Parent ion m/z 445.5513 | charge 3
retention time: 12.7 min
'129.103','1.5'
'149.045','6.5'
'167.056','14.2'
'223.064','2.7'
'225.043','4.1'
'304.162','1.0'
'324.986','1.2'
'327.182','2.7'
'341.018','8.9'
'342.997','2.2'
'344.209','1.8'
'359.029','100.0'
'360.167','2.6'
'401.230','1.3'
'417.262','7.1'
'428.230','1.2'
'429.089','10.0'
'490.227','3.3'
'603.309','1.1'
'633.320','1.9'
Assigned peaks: 490.23 -> y4 | 603.31 -> y5 | 304.16 -> y2
Putative peptide: KGTC[Carbamidomethyl]PSTLGEER
Match probability: 0.90
Alternative assignments: none
Calculated mass: 1333.6296 Da
Backbone bonds with an ion: 3 of 11
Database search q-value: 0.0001
Protein's organism: Homo sapiens
Observed mass: 1333.632 Da
Order taken from the database: K1-T7, G9-E10, E11-R12

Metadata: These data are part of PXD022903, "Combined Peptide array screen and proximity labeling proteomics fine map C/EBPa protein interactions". This one is from Homo sapiens. Sample conditions: strain: NB4; material: cells; extract: neutravidin pulldown of biotinylated proteins; method: BioID, label-free DDA, Q Exactive HF-X. For digestion, trypsin was used. The experiment used HCD for fragmentation.